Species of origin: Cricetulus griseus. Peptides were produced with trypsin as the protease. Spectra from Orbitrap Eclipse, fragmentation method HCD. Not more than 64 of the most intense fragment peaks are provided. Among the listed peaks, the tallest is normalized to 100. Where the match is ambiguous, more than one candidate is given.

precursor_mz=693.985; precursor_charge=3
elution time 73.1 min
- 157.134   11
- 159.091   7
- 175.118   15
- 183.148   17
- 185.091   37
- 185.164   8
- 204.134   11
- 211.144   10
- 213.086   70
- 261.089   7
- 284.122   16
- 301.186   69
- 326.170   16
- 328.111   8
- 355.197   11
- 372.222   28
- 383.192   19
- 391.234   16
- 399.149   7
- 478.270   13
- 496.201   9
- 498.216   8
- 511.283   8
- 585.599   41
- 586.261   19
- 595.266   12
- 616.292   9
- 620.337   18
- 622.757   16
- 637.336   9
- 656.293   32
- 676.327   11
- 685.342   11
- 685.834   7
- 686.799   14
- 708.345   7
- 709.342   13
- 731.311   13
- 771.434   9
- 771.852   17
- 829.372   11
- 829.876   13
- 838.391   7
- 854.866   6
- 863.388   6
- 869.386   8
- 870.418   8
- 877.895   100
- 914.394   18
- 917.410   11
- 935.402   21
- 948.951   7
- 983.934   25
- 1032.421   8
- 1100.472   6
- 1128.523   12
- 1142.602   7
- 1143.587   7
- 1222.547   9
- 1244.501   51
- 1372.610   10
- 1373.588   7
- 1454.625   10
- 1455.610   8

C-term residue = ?
Lysine [K].

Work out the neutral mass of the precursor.
M = (m/z − 1.00728) × 3 = 2078.933 Da.

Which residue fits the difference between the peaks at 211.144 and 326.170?
The residue matching the gap of 115.026 is aspartate (D), residue mass 115.027.

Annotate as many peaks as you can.
204.13 -> y2 +GK; 301.19 -> y3 +P; 372.22 -> y4 +A; 616.29 -> y6 +ED; 731.31 -> y7 +D; 917.41 -> y8 +W; 1032.42 -> y9 +D; 1244.50 -> y11 +PD; 622.76 -> y11^2; 1372.61 -> y12 +K; 686.80 -> y12^2; 771.85 -> y14^2 +AV; 829.37 -> y15^2 +D; 877.90 -> y16^2 +P; 585.60 -> y16^3; 935.40 -> y17^2 +D; 983.93 -> y18^2 +P; 656.29 -> y18^3; 211.14 -> b2 +IP; 326.17 -> b3 +D; 708.35 -> b7; 854.87 -> b15^2; 355.20 -> y4-NH3; 1454.63 -> y13-NH3; 869.39 -> y16-NH3^2; 183.15 -> a2; 185.09 -> internal-PD-CO; 213.09 -> internal-PD; 284.12 -> internal-PDA; 328.11 -> internal-DPD; 383.19 -> internal-PDAV; 399.15 -> internal-DPDA; 496.20 -> internal-PDPDA; 511.28 -> internal-PDAVK; 159.09 -> W immonium; 829.88 -> y15^2 isotope

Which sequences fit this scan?
IPDPDAVKPDDWDEDAPGK, 99%